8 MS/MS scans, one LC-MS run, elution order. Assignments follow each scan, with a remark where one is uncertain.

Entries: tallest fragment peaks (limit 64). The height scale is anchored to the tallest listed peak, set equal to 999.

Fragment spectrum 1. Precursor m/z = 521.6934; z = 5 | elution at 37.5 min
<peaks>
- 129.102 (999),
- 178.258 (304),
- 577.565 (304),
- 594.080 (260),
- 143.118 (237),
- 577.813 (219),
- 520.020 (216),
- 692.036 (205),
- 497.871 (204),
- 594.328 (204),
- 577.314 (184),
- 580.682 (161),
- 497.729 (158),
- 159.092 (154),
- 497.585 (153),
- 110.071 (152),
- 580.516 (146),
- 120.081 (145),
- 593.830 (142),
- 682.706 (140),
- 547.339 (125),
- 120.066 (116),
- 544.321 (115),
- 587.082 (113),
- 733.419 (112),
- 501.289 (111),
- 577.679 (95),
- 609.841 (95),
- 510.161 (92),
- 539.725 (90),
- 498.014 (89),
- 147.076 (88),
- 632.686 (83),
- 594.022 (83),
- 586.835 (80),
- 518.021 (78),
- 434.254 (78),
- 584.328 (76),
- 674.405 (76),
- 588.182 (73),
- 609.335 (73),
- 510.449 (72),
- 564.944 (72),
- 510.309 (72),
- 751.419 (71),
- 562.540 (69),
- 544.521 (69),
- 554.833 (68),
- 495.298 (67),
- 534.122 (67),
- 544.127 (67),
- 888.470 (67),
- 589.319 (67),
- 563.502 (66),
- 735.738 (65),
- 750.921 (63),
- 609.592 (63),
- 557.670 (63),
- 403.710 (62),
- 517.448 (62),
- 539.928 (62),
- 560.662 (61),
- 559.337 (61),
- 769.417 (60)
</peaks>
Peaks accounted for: y1 +T 120.066; y8 888.470; y14++ 750.921; y21+++ 769.417; a2 143.118; imm. H 110.071; imm. F 120.081; y14++ M+1 751.419
Candidate sequences:
1. GIKPEDKAHKAATKIQASFRGHIT (60%)
Neutral mass: 2603.431 Da

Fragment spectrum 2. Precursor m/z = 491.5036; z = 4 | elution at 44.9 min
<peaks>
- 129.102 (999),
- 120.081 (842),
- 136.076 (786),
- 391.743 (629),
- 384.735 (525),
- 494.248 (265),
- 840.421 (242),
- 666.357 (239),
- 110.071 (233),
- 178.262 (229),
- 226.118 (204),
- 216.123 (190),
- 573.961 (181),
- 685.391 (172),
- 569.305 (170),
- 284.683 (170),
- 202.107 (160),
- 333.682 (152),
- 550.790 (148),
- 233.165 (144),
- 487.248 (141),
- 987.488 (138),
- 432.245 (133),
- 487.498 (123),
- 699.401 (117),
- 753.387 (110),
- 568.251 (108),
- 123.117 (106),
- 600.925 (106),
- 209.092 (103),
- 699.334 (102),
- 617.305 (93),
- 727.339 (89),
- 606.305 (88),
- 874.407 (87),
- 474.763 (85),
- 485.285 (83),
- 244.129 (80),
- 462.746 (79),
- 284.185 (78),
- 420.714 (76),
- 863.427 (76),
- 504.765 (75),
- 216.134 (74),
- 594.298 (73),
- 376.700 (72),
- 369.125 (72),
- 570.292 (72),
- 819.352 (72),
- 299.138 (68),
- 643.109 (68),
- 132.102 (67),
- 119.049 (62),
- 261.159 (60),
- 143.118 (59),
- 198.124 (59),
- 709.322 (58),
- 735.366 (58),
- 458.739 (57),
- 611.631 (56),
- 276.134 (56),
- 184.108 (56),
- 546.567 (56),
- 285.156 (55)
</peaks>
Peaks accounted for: y1 +L 132.102; y4 +GKD 432.245; y5 +H 569.305; y5++ 285.156; y6 +P 666.357; y6++ 333.682; y7 +S 753.387; y8 +S 840.421; y8++ 420.714; y9 +F 987.488; y9++ 494.248; y10++ +L 550.790; y15+++ 573.961; y16++++ +K 462.746; b2 +DK 244.129; b6 735.366; b7 +Q 863.427; y11-NH3++ 606.305; b2-H2O 226.118; b5-H2O 570.292; a2 216.134; p-NH3++++ 487.248; imm. H 110.071; imm. F 120.081; p-NH3++++ M+1 487.498
Candidate sequences:
1. DKSKEFQLFSSPHGKDL (99%)
Modified residues: none | Calculated mass: 1961.9847 Da | Explained intensity: 39% | Bond coverage: 11 of 16 | Neutral mass: 1961.985 Da

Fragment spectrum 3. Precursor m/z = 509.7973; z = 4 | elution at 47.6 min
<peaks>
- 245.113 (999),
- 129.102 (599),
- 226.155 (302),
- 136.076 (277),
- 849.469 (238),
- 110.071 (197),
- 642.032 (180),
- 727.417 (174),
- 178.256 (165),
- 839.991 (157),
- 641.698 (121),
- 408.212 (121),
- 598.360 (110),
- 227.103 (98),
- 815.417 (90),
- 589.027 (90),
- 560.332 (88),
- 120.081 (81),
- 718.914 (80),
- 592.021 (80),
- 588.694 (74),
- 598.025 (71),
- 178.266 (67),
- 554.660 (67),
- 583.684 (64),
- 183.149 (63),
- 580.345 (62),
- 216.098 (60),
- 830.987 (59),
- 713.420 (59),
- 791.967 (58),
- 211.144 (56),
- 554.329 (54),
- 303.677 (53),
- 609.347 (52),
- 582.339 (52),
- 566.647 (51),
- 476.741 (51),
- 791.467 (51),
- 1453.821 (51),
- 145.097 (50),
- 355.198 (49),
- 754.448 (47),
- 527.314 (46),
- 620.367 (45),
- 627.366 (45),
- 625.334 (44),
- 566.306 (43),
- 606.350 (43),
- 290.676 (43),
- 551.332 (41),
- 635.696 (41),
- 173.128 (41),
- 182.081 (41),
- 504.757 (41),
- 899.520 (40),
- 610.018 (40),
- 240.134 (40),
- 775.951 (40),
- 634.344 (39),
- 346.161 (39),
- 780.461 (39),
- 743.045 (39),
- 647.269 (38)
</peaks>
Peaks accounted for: y2 +PE 245.113; y3 +T 346.161; y15++ 849.469; y15+++ 566.647; y16+++ +K 609.347; y17+++ +P 641.698; b2 +LP 211.144; b7 780.461; b16+++ 598.025; y2-H2O 227.103; y13-H2O 1453.821; y13-H2O++ 727.417; a2 183.149; internal-KPE 355.198; internal-PKPEK 580.345; b16+++ M+1 598.360; y17+++ M+1 642.032
Candidate sequences:
1. LPKPEKSLAKVEKELTPE (90%)
Modified residues: none | Calculated mass: 2035.1565 Da | Explained intensity: 38% | Bond coverage: 6 of 17 | Neutral mass: 2035.160 Da

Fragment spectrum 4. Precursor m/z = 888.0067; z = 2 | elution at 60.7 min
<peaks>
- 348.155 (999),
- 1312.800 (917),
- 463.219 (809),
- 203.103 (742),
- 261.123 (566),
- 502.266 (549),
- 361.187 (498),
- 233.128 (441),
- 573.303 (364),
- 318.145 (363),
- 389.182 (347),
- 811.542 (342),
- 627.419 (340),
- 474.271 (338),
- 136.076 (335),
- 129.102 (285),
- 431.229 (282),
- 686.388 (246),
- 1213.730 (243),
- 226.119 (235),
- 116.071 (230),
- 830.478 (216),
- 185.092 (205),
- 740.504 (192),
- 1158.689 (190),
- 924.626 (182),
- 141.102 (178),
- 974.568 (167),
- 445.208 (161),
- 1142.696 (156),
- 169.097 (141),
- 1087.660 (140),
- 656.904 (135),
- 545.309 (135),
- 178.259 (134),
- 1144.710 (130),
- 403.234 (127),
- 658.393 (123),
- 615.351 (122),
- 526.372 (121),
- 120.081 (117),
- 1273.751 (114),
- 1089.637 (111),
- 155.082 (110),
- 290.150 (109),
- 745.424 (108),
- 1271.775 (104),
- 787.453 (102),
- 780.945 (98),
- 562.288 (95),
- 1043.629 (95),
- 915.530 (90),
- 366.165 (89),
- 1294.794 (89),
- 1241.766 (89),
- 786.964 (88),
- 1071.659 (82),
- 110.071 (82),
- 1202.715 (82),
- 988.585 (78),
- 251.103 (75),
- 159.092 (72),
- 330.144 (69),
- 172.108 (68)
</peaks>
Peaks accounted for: y1 +P 116.071; y2 +S 203.103; y3 +Y 366.165; y4 +P 463.219; y5 +V 562.288; y9 988.585; y10 +T 1089.637; y11 +I 1202.715; y12 +A 1273.751; b2 +AP 169.097; b3 +G 226.119; b4 +Y 389.182; b5 +L 502.266; b6 +A 573.303; b7 +I 686.388; b9 +TK 915.530; b10 +K 1043.629; b11 +V 1142.696; b12 +A 1213.730; b13 +V 1312.800; b13++ 656.904; b15++ +PY 786.964; b16++ +S 830.478; y2-H2O 185.092; y3-H2O 348.155; y4-H2O 445.208; b13-H2O 1294.794; a2 141.102; a4 361.187; a5 474.271; a6 545.309; a7 658.393; internal-PG 155.082; internal-PY-CO 233.128; internal-YS 251.103; internal-PY 261.123; internal-PGY 318.145; internal-PGYL 431.229; internal-PGYLAI 615.351; imm. Y 136.076
Candidate sequences:
1. APGYLAITKKVAVPYSP (99%)
Modified residues: none | Calculated mass: 1774.0029 Da | Explained intensity: 76% | Bond coverage: 15 of 16 | Neutral mass: 1773.999 Da

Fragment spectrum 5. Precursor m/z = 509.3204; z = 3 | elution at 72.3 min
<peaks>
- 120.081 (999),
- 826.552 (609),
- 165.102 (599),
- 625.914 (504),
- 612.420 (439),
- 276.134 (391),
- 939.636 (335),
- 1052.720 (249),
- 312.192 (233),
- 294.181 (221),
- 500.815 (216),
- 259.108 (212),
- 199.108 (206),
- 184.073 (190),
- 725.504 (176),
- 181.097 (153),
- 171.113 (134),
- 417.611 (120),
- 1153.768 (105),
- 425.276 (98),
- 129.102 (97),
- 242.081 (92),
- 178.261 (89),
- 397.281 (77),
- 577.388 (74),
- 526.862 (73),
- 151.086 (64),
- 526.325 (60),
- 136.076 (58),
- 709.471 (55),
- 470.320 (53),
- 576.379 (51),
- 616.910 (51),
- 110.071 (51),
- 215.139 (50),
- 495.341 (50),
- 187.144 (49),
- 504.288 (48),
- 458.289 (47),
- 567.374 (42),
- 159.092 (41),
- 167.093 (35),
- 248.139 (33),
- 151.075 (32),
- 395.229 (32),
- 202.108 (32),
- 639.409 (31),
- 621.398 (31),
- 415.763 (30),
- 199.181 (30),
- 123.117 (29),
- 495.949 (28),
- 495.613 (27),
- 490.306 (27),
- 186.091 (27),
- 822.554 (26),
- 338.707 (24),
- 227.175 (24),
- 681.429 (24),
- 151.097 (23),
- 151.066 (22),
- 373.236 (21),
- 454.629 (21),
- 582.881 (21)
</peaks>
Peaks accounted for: y5 612.420; y6 +L 725.504; y7 +T 826.552; y8 +L 939.636; y8++ 470.320; y9 +L 1052.720; y9++ 526.862; y10 +T 1153.768; y10++ 577.388; y11++ +P 625.914; y11+++ 417.611; b2 +FQ 276.134; y11-H2O++ 616.910; y12-NH3++ 681.429; b2-NH3 259.108; a2 248.139; internal-PT-CO 171.113; internal-PT-H2O 181.097; internal-TL-CO 187.144; internal-PT 199.108; internal-LL-CO 199.181; internal-TL 215.139; internal-LL 227.175; internal-PTL-H2O 294.181; internal-PTL 312.192; internal-PTLL 425.276; internal-PRIK 495.341; internal-PTLLT 526.325; internal-PTLLTL 639.409; imm. F 120.081
Candidate sequences:
1. FQPTLLTLPRIKV (99%)
Modified residues: none | Calculated mass: 1524.9392 Da | Explained intensity: 72% | Bond coverage: 7 of 12 | Neutral mass: 1524.939 Da

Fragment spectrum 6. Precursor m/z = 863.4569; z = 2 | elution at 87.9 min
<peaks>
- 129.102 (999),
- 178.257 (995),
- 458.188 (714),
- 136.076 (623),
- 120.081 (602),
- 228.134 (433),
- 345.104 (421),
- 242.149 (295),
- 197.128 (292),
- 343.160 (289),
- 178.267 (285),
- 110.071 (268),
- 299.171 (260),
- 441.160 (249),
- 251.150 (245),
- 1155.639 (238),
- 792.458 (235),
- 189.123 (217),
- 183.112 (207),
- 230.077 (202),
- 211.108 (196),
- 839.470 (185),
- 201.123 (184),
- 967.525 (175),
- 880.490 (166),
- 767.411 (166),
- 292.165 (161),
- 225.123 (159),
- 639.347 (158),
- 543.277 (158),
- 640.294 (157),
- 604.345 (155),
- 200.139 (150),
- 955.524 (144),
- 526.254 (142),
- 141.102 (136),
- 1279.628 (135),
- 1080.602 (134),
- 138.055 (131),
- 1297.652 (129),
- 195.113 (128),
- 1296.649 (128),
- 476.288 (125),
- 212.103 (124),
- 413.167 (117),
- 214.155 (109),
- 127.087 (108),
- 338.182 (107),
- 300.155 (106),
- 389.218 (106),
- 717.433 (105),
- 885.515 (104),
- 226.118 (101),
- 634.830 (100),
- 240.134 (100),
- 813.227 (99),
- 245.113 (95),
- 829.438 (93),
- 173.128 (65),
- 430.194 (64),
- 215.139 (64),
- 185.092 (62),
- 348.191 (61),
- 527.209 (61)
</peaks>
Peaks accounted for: y2 +LG 189.123; y7 792.458; y8 +Y 955.524; y10 +SL 1155.639; b2 +LN 228.134; b3 +D 343.160; b4 +D 458.188; b11 1296.649; y3-H2O 299.171; y3-NH3 300.155; b2-NH3 211.108; b4-NH3 441.160; b6-H2O 640.294; b11-NH3 1279.628; a2 200.139; a4 430.194; internal-NDD 345.104; internal-SFL 348.191; internal-FLQ 389.218; internal-KSFL 476.288; imm. F 120.081; imm. Y 136.076; b11 M+1 1297.652
Candidate sequences:
1. LNDDISLYKSFLQLG (99%)
Modified residues: none | Calculated mass: 1724.8985 Da | Explained intensity: 43% | Bond coverage: 8 of 14 | Neutral mass: 1724.899 Da

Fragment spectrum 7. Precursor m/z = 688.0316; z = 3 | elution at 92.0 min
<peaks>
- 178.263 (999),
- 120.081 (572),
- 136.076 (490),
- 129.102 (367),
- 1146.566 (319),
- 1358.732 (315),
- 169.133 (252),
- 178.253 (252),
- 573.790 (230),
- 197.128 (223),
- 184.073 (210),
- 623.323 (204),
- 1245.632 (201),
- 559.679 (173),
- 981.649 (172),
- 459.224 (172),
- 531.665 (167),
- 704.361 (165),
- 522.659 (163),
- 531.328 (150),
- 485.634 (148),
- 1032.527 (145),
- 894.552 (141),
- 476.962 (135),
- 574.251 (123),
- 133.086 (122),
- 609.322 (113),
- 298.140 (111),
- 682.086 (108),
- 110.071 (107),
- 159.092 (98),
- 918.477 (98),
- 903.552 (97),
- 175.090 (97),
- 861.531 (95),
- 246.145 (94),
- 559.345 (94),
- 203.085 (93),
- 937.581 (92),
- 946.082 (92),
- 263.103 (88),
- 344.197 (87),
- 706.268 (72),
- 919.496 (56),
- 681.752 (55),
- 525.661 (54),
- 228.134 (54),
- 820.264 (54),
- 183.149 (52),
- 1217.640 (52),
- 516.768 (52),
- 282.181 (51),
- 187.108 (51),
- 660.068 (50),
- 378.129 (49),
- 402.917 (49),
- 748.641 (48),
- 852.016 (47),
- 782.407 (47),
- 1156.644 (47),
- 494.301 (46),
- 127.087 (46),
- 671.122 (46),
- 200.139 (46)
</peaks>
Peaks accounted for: y2 +NL 246.145; y6 704.361; b2 +MA 203.085; b9 1032.527; b9++ 516.768; b10 +N 1146.566; b10++ 573.790; b11 +V 1245.632; b11++ 623.323; b12 +L 1358.732; y2-H2O 228.134; a2 175.090; a11 1217.640; internal-PVF 344.197; internal-PVFD 459.224; imm. F 120.081; imm. Y 136.076
Candidate sequences:
1. MAYPRISVNNVLPVFDNL (90%)
Modified residues: none | Calculated mass: 2061.0717 Da | Explained intensity: 36% | Bond coverage: 6 of 17 | Neutral mass: 2061.073 Da

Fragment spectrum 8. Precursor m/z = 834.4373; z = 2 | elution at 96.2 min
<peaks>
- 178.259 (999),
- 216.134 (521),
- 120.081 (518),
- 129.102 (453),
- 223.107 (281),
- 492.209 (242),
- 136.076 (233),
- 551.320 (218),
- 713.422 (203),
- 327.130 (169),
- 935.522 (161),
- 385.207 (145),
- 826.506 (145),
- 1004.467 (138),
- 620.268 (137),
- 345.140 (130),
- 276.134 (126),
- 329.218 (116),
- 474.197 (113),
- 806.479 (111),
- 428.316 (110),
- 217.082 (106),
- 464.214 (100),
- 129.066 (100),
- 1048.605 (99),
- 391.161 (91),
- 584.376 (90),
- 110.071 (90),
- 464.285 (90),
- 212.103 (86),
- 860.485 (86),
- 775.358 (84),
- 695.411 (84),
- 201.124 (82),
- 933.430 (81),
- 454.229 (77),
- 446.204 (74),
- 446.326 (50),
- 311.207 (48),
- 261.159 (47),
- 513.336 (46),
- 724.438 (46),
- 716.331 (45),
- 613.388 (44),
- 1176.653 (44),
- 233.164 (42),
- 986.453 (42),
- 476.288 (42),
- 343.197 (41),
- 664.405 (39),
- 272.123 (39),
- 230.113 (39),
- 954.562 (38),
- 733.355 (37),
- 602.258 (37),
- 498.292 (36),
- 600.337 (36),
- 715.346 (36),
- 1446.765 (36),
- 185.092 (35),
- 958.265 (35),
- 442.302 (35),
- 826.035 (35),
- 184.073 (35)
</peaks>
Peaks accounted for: y2 +FG 223.107; y4 +KI 464.285; y5 +S 551.320; y6 +I 664.405; y8 +AA 806.479; y9 +E 935.522; y10 +I 1048.605; y11 +Q 1176.653; b2 +GA 129.066; b3 +T 230.113; b4 +D 345.140; b5 +F 492.209; b6 +Q 620.268; b7 +I 733.355; b9 +EA 933.430; b10 +A 1004.467; b3-H2O 212.103; b4-H2O 327.130; b5-H2O 474.197; b6-H2O 602.258; b7-H2O 715.346; b7-NH3 716.331; b10-H2O 986.453; a5 464.214; internal-EAA 272.123; internal-ISK-H2O 311.207; internal-ISK 329.218; internal-AAIS 343.197; internal-IEAA 385.207; internal-DFQ 391.161; internal-ISKI 442.302; internal-SKIF 476.288; imm. F 120.081
Candidate sequences:
1. GATDFQIEAAISKIFG (99%)
Modified residues: none | Calculated mass: 1666.8566 Da | Explained intensity: 47% | Bond coverage: 12 of 15 | Neutral mass: 1666.860 Da

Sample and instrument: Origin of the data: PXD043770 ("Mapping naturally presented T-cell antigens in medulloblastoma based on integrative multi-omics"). The origin of the sample is Homo sapiens. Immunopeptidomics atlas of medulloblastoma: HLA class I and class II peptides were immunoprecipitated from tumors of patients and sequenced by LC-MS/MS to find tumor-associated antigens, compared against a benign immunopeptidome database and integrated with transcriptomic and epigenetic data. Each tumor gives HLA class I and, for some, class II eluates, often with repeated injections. No protease digestion was performed before the peptides were measured. Spectra were acquired by HCD fragmentation; the instrument was Orbitrap Fusion Lumos.